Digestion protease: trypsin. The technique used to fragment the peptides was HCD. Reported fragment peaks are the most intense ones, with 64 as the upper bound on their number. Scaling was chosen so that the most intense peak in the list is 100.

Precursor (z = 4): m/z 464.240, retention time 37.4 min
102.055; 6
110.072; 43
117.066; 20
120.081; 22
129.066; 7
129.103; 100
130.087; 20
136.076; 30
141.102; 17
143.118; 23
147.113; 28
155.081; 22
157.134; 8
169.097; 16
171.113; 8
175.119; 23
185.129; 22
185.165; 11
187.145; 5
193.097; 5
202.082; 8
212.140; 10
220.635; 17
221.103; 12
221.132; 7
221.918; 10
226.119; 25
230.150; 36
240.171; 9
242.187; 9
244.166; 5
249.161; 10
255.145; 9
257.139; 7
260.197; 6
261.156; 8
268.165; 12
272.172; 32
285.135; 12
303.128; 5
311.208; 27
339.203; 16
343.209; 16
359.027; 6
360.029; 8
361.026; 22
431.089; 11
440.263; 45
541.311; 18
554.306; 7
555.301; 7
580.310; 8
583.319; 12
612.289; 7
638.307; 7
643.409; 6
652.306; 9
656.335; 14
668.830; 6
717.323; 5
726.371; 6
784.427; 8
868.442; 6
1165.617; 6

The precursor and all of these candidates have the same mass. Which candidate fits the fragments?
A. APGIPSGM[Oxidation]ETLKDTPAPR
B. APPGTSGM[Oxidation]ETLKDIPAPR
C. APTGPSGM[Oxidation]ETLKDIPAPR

A fits best.

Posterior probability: 99%
Peak assignments:
ion	m/z
y1	175.119
y2	272.172
y3	343.209
y4	440.263
y4 2+	220.635
y5	541.311
y6	656.335
y7	784.427
b2	169.097
b3	226.119
b4	339.203
b7	580.310
y2-NH3	255.145
y10-H2O 2+	555.301
a2	141.102
a4	311.208
internal-PGI	268.165
Imm-E	102.055